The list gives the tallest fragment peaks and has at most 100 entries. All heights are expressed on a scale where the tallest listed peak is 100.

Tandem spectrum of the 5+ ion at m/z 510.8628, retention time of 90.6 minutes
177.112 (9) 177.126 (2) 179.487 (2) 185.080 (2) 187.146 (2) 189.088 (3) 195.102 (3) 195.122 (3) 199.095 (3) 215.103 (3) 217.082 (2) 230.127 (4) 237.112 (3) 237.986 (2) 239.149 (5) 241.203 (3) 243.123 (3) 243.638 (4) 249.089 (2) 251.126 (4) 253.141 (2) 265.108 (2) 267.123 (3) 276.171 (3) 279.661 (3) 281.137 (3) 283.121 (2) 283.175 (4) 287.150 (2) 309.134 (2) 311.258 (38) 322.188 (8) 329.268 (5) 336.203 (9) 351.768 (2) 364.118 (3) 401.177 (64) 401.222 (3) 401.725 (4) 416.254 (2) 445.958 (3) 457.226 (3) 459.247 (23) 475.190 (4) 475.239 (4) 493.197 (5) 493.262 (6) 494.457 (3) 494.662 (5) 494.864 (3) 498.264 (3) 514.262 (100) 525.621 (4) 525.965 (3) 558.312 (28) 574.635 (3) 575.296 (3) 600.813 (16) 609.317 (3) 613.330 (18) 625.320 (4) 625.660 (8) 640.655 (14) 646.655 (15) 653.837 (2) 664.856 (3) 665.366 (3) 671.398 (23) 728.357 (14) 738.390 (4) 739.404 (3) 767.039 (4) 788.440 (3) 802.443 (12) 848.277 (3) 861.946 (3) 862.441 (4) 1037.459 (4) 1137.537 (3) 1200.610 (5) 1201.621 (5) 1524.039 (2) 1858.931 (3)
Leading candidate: REDIVDTM(ox)VFKPSDVMLVHFR, probability 0.99
Chemical formula: C113H180N30O33S2
Precursor error: +0.2 ppm
Intensity explained: 62%
Cleavages seen: 14 of 20
Protein match: Ataxin-2-like protein (ATXN2L, Q8WWM7)
Location: 176-196
Species: Homo sapiens
Precursor neutral mass: 2549.278 Da
Order taken from the database: R1-D3, P12-V15, F20-R21
Explained peaks: 189.088 (DT-CO internal) | 215.103 (VD internal) | 217.082 (DT internal) | 230.127 (y3²⁺) | 249.089 (TM(ox) internal) | 276.171 (FK internal) | 279.661 (y4²⁺) | 322.188 (y2) | 336.203 (y5²⁺) | 364.118 (DTM(ox) internal) | 401.177 (b3) | 401.725 (y6²⁺) | 457.226 (EDIV internal) | 459.247 (y3) | 514.262 (b4) | 525.621 (y13³⁺) | 558.312 (y4) | 574.635 (y14³⁺) | 600.813 (y10²⁺) | 613.330 (b5) | 646.655 (y16³⁺) | 664.856 (y11²⁺) | 671.398 (y5) | 728.357 (b6) | 738.390 (y12²⁺) | 802.443 (y6) | 1200.610 (y10) | 1201.621 (y10 iso1)

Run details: The sample analysed here came from Homo sapiens. Sample conditions: strain: U2OS; extract: His10-SUMO-2 conjugate purification (denaturing). Enzyme used for proteolysis: trypsin. Fragmentation: HCD.